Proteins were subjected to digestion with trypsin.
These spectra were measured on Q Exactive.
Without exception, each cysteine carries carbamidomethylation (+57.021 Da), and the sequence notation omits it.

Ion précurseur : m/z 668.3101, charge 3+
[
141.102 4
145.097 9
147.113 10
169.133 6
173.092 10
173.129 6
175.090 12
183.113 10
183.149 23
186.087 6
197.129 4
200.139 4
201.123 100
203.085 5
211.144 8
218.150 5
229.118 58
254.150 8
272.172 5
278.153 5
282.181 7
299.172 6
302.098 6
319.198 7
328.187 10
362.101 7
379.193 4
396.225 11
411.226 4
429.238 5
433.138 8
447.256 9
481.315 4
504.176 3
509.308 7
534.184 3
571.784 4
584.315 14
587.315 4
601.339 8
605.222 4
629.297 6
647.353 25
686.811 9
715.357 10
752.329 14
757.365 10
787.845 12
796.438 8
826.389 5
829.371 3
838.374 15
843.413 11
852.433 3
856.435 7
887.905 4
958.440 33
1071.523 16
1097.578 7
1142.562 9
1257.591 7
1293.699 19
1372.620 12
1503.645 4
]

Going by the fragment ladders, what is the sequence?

With a charge of 3+, the precursor at m/z 668.3101 amounts to 2001.908 Da as a neutral molecule.

y series, C-terminal residue first, counted from water plus a proton (19.018):
y1 147.113: +128.095 = K
y2 218.150: +71.037 = A
y3 319.198: +101.048 = T
y4 447.256: +128.058 = Q
y5 584.315: +137.059 = H
y6 715.357: +131.042 = M
y7 843.413: +128.056 = Q
y8 958.440: +115.027 = D
y9 1071.523: +113.083 = L/I
y10 1142.562: +71.039 = A
y11 1257.591: +115.029 = D
y12 1372.620: +115.029 = D
y13 1503.645: +131.025 = M
Final y -> MH+: 499.27 = a gap that this step does not resolve

Here is the b series, read from the N-terminus and starting from a proton (1.007):
b2 229.118: +228.111 = possibly D + L/I, or E + V, or M + P (order not shown)
b3 328.187: +99.069 = V
b4 429.238: +101.051 = T

Across the two ladders, b 429.238 to the complement of y 1503.645: 71.04 = A

Putting the steps together: [228.111 Da]VTAMDDALDQMHQTAK. This is not a full sequence. L = Leu or Ile.

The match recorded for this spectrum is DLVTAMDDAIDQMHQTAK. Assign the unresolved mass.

DL accounts for the 228.111 gap (calc. 228.111).
Its calculated mass is 2001.914 Da, and the precursor gives 2001.908.

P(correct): 0.99
Matched peaks: 145.097 (int(TA-CO)), 147.113 (y1+), 173.092 (int(TA)), 175.090 (int(AM-CO)), 200.139 (y2-H2O+), 201.123 (a2+), 203.085 (int(AM)), 218.150 (y2+), 229.118 (b2+), 302.098 (int(DDA)), 319.198 (y3+), 328.187 (b3+), 362.101 (int(MDD)), 411.226 (b4-H2O+), 429.238 (b4+), 433.138 (int(AMDD)), 447.256 (y4+), 571.784 (y10++), 584.315 (y5+), 629.297 (y11++), 686.811 (y12++), 715.357 (y6+), 752.329 (y13++), 787.845 (y14++), 826.389 (y7-NH3+), 829.371 (y15-H2O++), 838.374 (y15++), 843.413 (y7+), 887.905 (y16++), 958.440 (y8+), 1071.523 (y9+), 1142.562 (y10+), 1257.591 (y11+), 1372.620 (y12+), 1503.645 (y13+)